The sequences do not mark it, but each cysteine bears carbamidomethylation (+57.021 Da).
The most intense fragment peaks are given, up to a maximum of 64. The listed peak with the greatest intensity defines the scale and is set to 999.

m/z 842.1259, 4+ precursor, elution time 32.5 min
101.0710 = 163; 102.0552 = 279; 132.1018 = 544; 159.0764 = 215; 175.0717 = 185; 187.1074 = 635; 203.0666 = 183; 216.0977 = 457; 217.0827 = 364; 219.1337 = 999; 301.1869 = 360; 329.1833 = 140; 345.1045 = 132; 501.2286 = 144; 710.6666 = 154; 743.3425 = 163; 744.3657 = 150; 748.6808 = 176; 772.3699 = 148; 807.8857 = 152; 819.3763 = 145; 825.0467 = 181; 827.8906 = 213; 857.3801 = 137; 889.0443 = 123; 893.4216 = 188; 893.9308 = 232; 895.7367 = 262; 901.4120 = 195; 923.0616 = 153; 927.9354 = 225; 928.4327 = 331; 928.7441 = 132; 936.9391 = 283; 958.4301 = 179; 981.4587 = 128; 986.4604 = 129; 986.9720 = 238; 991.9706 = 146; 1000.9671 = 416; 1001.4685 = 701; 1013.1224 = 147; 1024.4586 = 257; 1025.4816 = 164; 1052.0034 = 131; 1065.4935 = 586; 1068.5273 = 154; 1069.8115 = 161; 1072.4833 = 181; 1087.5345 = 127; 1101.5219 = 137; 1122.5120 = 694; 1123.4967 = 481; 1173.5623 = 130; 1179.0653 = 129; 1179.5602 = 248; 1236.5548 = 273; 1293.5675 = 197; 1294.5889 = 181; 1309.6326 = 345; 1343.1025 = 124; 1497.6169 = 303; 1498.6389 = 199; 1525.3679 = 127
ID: TGGIGDSRPPSFHPHAGGGSQENLDNDTETDSL
Est. probability: 0.99
Alternatives: none
Theoretical neutral mass: 3364.4828 Da
Share of listed intensity explained: 67%
Cleavages seen: 19 of 32
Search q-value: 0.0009
Protein's organism: Homo sapiens
Specificity: one end was not made by the enzyme
Assigned peaks: 132.1018 [y1], 219.1337 [y2], 1013.1224 [y29+++], 1069.8115 [y31+++], 159.0764 [b2], 216.0977 [b3], 329.1833 [b4], 501.2286 [b6], 744.3657 [b8], 1025.4816 [b11], 1309.6326 [b13], 772.3699 [b15++], 807.8857 [b16++], 893.4216 [b19++], 936.9391 [b20++], 1000.9671 [b21++], 1065.4935 [b22++], 710.6666 [b22+++], 1122.5120 [b23++], 748.6808 [b23+++], 1179.0653 [b24++], 1236.5548 [b25++], 1293.5675 [b26++], 827.8906 [b17-NH3++], 927.9354 [b20-H2O++], 928.4327 [b20-NH3++], 991.9706 [b21-H2O++], 301.1869 [a4], 175.0717 [int DS-CO], 203.0666 [int DS], 217.0827 [int DT], 345.1045 [int DND], 101.0710 [imm(Q)], 102.0552 [imm(E)], 893.9308 [b19++ 13C], 1001.4685 [b21++ 13C], 1179.5602 [b24++ 13C]

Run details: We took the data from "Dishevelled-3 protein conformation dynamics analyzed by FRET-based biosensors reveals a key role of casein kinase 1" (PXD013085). The biological source of the sample is Homo sapiens. The sample: strain: HEK293; material: immunoprecipitated FLAG-DVL3 gel band from cells; genotype: FLAG-DVL3 overexpression; extract: in-gel trypsin/chymotrypsin digest, unenriched; method: nanoLC-MS/MS DDA HCD, 65 min gradient. Enzymatic digestion was performed using trypsin. MS2 fragmentation method: HCD.